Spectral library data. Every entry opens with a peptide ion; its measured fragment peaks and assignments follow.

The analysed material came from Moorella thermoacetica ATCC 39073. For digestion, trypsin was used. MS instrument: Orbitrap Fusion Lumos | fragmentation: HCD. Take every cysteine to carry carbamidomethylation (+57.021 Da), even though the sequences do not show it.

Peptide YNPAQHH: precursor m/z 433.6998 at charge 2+
120.081; 45
127.087; 29
129.103; 198
130.087; 72
136.076; 1000 (Imm-Y)
141.102; 46 (int PA-28)
147.044; 55
147.113; 95
156.077; 302 (y(1))
158.093; 101
167.045; 28
169.098; 35 (int PA)
175.120; 217
178.250; 23
190.098; 22
191.082; 72
205.097; 26
209.103; 23
210.026; 41
216.066; 22
220.120; 22
221.103; 36
226.119; 50
231.114; 25
233.092; 499
235.120; 32
244.130; 37
248.115; 38
249.095; 52
250.119; 68 (a(2))
261.088; 178 (b(2)-17)
261.156; 69
266.124; 63 (int QH)
267.108; 26
275.125; 262 (y(2)-18)
278.114; 159 (b(2))
284.172; 26
286.142; 25
293.136; 152 (y(2))
295.146; 232 (y(5)^2+)
297.156; 211 (int PAQ)
304.162; 27
312.179; 46
314.136; 49
335.141; 61
337.161; 53 (int AQH)
355.171; 22
365.157; 116
403.184; 51 (y(3)-18)
404.167; 75 (y(3)-17)
406.221; 210
416.197; 55
417.186; 24
421.190; 53
441.222; 34
452.226; 145
492.231; 160 (y(4))
502.214; 38
543.281; 38
571.275; 66
589.285; 464 (y(5))
657.314; 25
703.324; 22 (y(6))
714.295; 21
Est. probability: 0.99

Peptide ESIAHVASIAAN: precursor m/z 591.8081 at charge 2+
110.072; 247 (Imm-H)
120.081; 122
129.102; 259
130.086; 106
133.043; 98
133.061; 1000 (y(1))
136.076; 262
147.113; 203
173.128; 113
175.119; 201
178.245; 466
187.071; 302 (y(2)-17)
200.103; 372
204.098; 340 (y(2))
215.140; 263
220.075; 204
228.134; 286
233.165; 119
243.134; 273
248.071; 169
276.135; 100
277.120; 132
278.154; 148
294.146; 119
305.183; 95
343.143; 203
361.152; 169
440.747; 108
464.216; 179
492.255; 174
507.255; 172
510.269; 129 (a(5))
520.254; 171 (b(5)-18)
531.278; 187
538.259; 306 (b(5))
563.369; 115
579.244; 121
609.334; 104 (a(6))
613.367; 251
619.323; 130 (b(6)-18)
622.278; 205
637.330; 393 (b(6))
690.375; 140
708.277; 147
708.374; 199 (b(7))
721.348; 342
743.431; 105
759.385; 157
777.390; 497 (b(8)-18)
795.399; 451 (b(8))
821.374; 285
868.413; 163
872.462; 163
883.520; 193
890.473; 438 (b(9)-18)
908.489; 159 (b(9))
921.448; 117
934.455; 220
939.451; 324
954.538; 213
961.509; 122 (b(10)-18)
979.521; 472 (b(10))
1021.491; 97
1050.552; 94 (b(11))
Est. probability: 0.98